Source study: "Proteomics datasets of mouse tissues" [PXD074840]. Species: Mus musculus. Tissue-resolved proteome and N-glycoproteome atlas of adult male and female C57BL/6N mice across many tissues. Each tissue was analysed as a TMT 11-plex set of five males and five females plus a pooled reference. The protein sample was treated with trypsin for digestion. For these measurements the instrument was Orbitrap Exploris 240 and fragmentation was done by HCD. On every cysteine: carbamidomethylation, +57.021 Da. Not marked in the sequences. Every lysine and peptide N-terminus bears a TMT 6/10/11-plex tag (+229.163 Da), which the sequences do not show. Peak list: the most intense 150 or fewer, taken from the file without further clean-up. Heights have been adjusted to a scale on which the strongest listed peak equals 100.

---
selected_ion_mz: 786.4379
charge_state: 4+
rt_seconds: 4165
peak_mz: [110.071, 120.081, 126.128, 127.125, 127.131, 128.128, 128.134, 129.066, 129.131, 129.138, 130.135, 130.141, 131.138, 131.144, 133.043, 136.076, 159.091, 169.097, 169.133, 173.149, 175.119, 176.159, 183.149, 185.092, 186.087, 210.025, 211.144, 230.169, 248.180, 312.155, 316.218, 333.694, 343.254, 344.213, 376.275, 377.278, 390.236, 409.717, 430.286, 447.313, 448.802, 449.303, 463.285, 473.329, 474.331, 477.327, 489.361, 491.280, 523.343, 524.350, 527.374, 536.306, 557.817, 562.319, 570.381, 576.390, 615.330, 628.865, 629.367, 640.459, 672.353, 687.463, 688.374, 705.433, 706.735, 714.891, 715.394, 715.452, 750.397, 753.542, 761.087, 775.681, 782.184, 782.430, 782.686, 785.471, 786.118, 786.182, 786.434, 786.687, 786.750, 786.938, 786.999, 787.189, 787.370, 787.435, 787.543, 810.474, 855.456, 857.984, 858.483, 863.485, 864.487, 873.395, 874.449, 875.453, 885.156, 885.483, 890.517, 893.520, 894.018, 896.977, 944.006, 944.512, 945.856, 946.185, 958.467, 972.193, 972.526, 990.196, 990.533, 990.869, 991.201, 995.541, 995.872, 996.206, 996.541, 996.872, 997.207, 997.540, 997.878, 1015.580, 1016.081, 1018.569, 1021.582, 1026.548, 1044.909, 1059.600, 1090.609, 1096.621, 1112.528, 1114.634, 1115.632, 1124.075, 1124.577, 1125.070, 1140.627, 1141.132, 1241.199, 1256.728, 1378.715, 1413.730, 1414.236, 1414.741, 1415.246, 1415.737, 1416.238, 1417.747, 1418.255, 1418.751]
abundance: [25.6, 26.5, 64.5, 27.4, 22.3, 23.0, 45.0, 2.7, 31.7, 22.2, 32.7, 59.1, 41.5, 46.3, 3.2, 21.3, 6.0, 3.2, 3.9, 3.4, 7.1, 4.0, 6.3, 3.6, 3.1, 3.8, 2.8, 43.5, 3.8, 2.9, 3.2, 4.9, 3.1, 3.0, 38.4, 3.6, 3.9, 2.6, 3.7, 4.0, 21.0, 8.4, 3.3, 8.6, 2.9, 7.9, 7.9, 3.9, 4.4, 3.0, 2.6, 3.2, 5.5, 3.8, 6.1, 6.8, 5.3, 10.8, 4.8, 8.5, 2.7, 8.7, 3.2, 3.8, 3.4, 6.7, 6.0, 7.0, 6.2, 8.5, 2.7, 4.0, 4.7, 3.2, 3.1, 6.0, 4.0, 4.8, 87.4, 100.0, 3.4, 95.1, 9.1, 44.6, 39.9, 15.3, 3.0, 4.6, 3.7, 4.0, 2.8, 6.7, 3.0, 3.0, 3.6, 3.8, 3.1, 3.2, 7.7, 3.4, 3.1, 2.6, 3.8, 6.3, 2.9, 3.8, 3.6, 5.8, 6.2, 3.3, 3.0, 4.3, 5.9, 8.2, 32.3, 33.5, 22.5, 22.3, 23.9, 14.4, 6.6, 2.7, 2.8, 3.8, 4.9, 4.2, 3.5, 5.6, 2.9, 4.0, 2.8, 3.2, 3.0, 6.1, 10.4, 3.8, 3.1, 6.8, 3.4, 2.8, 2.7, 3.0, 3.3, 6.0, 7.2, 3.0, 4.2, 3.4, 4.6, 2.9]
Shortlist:
  NFATSLYSMIKGDTSGDYKK, probability 99%
PTMs: only the fixed ones; Molecular formula: C130[13C]16H232N28[15N]4O41S; Calculated monoisotopic mass: 3141.7192 Da; Matched intensity: 63%; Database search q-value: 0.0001; Source protein: Annexin A5 (Anxa5, P48036); Location: 289-308; Measured neutral mass: 3141.722 Da
Fragment matches: 120.081: imm(F) | 126.128: reporter ion | 127.125: reporter ion | 127.131: reporter ion | 128.128: reporter ion | 128.134: reporter ion | 129.131: reporter ion | 129.138: reporter ion | 130.135: reporter ion | 130.141: reporter ion | 131.138: reporter ion | 131.144: reporter ion | 136.076: imm(Y) | 230.169: cleaved tag | 316.218: a1+ | 344.213: b1+ | 376.275: y1+ | 377.278: y1+ isotope | 448.802: y3++ | 449.303: y3++ isotope | 463.285: a2+ | 491.280: b2+ | 562.319: b3+ | 628.865: y7++ | 629.367: y7++ isotope | 714.891: y9++ | 715.394: y9++ isotope | 750.397: b5+ | 782.184: prec-NH3++++ | 782.430: prec-NH3++++ isotope | 782.686: prec-NH3++++ 2nd isotope | 786.434: prec++++ | 786.687: prec++++ isotope | 786.938: prec++++ 2nd isotope | 787.189: prec++++ 3rd isotope | 857.984: b11++ | 858.483: b11++ isotope | 863.485: b6+ | 864.487: b6+ isotope | 893.520: y10++ | 894.018: y10++ isotope | 944.006: b13++ | 944.512: b13++ isotope | 1015.580: y12++ | 1016.081: y12++ isotope | 1026.548: b7+ | 1124.075: b17++ | 1124.577: b17++ isotope | 1125.070: b17++ 2nd isotope | 1140.627: y14++ | 1141.132: y14++ isotope | 1256.728: y7+